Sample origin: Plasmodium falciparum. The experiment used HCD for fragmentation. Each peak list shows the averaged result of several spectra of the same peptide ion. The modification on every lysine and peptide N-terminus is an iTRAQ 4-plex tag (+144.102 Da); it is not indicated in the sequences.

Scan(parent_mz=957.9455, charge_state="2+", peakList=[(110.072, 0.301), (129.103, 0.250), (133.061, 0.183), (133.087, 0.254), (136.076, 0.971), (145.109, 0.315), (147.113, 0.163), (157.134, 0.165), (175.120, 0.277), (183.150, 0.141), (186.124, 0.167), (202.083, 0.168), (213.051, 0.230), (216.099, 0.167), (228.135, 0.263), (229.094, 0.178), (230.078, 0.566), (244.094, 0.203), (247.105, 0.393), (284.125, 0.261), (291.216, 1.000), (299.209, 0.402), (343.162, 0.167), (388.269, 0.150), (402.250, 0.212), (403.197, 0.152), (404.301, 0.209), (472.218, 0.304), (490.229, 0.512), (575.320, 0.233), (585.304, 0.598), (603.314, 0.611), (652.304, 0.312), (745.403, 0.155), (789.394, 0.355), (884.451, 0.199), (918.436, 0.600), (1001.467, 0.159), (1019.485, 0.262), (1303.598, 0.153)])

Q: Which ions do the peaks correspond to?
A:
ion	m/z
y(1)+	133.061
imm Y	136.076
tag ion	145.109
int SN	202.083
int NT	216.099
int IN	228.135
y(2)-H2O+	229.094
y(2)-NH3+	230.078
y(2)+	247.105
y(3)-NH3+	343.162
b(2)+	403.197
b(3)-H2O+	472.218
b(3)+	490.229
a(4)+	575.320
b(4)-H2O+	585.304
b(4)+	603.314
b(5)+	789.394
b(6)+	918.436
b(7)-H2O+	1001.467
b(7)+	1019.485
b(10)-H2O+	1303.598

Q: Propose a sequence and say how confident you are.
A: EESIWETSNTYAINN
Conf.: very strong

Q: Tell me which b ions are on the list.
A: b2, b3, b4, b5, b6 and b7.

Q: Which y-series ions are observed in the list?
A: y1 and y2.